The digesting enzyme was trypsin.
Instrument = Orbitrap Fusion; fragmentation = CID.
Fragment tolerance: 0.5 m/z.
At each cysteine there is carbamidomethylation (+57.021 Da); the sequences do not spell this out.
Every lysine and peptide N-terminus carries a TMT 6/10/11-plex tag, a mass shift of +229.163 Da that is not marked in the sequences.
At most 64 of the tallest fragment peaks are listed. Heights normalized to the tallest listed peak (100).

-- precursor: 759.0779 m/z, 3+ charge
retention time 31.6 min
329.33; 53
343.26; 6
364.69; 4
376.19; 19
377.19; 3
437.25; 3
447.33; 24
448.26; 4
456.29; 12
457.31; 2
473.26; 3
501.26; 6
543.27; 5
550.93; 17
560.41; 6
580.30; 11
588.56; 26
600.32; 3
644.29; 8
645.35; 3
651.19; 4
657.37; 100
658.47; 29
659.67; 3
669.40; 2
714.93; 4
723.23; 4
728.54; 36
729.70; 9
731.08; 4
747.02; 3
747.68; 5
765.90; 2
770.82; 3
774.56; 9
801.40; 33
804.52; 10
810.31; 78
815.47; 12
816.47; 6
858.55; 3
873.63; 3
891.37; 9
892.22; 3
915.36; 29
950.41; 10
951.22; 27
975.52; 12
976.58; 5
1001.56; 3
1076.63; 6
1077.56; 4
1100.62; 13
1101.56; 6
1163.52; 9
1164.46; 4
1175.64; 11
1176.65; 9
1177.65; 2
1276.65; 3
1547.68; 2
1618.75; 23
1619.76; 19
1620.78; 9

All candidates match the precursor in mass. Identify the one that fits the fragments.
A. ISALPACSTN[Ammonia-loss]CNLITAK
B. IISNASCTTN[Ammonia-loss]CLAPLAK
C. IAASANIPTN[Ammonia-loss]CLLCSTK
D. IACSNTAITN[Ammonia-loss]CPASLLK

Candidate B. b and y ions matched in the spectrum: 6 for A, 23 for B, 4 for C and 2 for D.

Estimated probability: 0.85
Interpreted peaks: y4^2 or b4^2 at 329.33, b1 at 343.26, y1 at 376.19, y1 M+1 at 377.19, y2 at 447.33, y2 M+1 at 448.26, b2 at 456.29, b2 M+1 at 457.31, y7^2 at 501.26, y3 at 560.41, b9-H2O^2 at 580.30, y9^2 at 600.32, b4 or y4 at 657.37, y5 at 728.54, y5 M+1 at 729.70, y11^2 at 731.08, y12^2 or b12^2 at 774.56, y13^2 or b13^2 at 810.31, b6 at 815.47, b6 M+1 at 816.47, b15^2 at 915.36, b16^2 at 950.41, b7 at 975.52, b7 M+1 at 976.58, y7 at 1001.56, b8 at 1076.63, b8 M+1 at 1077.56, y13 or b13 at 1618.75